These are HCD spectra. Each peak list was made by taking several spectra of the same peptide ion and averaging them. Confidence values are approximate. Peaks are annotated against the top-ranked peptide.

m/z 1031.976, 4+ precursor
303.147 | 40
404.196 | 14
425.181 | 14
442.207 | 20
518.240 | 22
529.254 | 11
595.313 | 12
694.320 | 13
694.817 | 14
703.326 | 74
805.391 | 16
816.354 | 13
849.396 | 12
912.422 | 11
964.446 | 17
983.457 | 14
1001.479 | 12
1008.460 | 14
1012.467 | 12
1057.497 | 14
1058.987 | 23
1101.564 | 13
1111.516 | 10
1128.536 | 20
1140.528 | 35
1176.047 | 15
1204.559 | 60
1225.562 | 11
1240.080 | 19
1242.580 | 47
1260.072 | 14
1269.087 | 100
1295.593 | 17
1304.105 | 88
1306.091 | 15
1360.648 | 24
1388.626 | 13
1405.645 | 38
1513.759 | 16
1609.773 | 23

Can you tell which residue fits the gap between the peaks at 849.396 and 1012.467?
For a gap of 163.071, the match is tyrosine (Y), with residue mass 163.063.

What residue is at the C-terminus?
Phenylalanine, symbol F.

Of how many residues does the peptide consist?
39 residues in total.

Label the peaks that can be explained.
303.147 [y2], 404.196 [y3], 425.181 [b5-NH3], 442.207 [b5], 518.240 [y4], 805.391 [y13++], 816.354 [b9], 849.396 [y7], 912.422 [b10-NH3], 983.457 [b11-NH3], 1008.460 [y16++], 1012.467 [y8], 1057.497 [b12], 1058.987 [y17++], 1111.516 [b13-NH3], 1128.536 [b13], 1140.528 [y18++], 1176.047 [y19++], 1204.559 [y20++], 1225.562 [b14-NH3], 1240.080 [y21++], 1242.580 [b14], 1260.072 [y22-NH3++], 1295.593 [y23-NH3++], 1304.105 [y23++], 1360.648 [y24++], 1388.626 [b15-NH3], 1405.645 [b15], 1609.773 [y13]

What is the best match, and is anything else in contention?
AGNAQTTGDLAGANYIAGAGAYTYNEPGRTWYMSINTHF [99%]